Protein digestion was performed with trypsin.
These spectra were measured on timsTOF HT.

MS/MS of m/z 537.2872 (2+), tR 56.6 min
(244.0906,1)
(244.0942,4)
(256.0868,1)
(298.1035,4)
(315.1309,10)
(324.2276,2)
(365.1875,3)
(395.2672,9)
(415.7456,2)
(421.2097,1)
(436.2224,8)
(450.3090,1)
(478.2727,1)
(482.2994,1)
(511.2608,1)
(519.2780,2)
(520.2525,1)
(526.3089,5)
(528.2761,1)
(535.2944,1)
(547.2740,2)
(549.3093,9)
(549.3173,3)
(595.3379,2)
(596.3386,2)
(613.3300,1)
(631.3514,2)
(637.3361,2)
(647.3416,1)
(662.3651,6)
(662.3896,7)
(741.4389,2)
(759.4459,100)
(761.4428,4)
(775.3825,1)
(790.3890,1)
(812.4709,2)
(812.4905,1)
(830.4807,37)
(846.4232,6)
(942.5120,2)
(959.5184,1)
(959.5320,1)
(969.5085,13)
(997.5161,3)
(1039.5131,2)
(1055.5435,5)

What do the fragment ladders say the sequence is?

Precursor record: m/z 537.2872 | charge 2+ | neutral mass 1072.560 Da.

Reading from the C-terminal end, the y series starts at water plus a proton (19.018):
y 365.1875: +346.1697 = a stretch of undetermined residues
y 436.2224: +71.0349 = A
y 549.3093: +113.0869 = L/I
y 662.3896: +113.0803 = L/I
y 759.4459: +97.0563 = P
y 830.4807: +71.0348 = A
y 959.5184: +129.0377 = E
Subtract the last y ion from the whole peptide (MH+): 114.05 = N

b series | from N-terminus | start H+ (1.007):
b2 244.0942: +243.0869 = possibly D + Q, or E + N, or G + W (order not shown)
b3 315.1309: +71.0367 = A

Combined: NEAPLLA[346.1697]. These steps give only the mass of each gap. I and L are not distinguished.

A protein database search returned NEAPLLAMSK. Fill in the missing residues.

MSK weighs 346.167, for the gap of 346.1697.
Total: 1072.559 Da calculated, 1072.560 Da from the precursor.

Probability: 0.99
Assignments: 365.1875: y3, 436.2224: y4, 549.3093: y5, 662.3896: y6, 759.4459: y7, 830.4807: y8, 415.7456: y8++, 959.5184: y9, 244.0942: b2, 315.1309: b3, 741.4389: y7-H2O, 812.4709: y8-H2O, 942.5120: y9-NH3, 298.1035: b3-NH3, 528.2761: p-H2O++, 324.2276: PLL internal, 395.2672: APLL internal, 526.3089: PLLAM internal